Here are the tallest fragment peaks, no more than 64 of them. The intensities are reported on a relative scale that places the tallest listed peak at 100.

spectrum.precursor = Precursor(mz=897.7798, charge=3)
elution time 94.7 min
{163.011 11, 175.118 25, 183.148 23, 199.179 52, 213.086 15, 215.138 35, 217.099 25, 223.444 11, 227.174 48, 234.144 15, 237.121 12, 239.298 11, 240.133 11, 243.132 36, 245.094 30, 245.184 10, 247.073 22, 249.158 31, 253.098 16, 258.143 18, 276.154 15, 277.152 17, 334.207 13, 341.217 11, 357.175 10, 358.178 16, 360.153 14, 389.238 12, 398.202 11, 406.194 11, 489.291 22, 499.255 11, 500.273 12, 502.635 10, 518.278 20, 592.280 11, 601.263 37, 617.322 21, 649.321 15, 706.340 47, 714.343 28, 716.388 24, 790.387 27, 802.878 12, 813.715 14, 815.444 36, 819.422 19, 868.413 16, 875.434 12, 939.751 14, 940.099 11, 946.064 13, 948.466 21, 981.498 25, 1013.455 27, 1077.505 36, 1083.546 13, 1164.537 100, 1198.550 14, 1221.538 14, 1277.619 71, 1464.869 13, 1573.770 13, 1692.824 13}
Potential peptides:
#1 [Acetyl]-AMLQDIATLTGGTVISEEIGMELEK	medium, 75%
#2 another sequence or form	very low, 25%
Measured neutral mass: 2690.318 Da
Interpreted peaks: 215.138 int(TL), 217.099 a2, 243.132 int(EI), 245.094 b2, 258.143 y2-H2O, 276.154 y2, 357.175 int(LQD), 358.178 b3, 389.238 y3, 500.273 y4-H2O, 518.278 y4, 601.263 b5, 649.321 y5, 706.340 y6, 714.343 b6, 819.422 y7, 868.413 b8-H2O, 948.466 y8, 981.498 b9-H2O, 1077.505 y9, 1164.537 y10, 1277.619 y11, 1573.770 y15-H2O, 1692.824 y16

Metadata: Proteins were proteolysed with trypsin. Tandem mass spectra were obtained on Orbitrap Fusion Lumos by means of HCD fragmentation.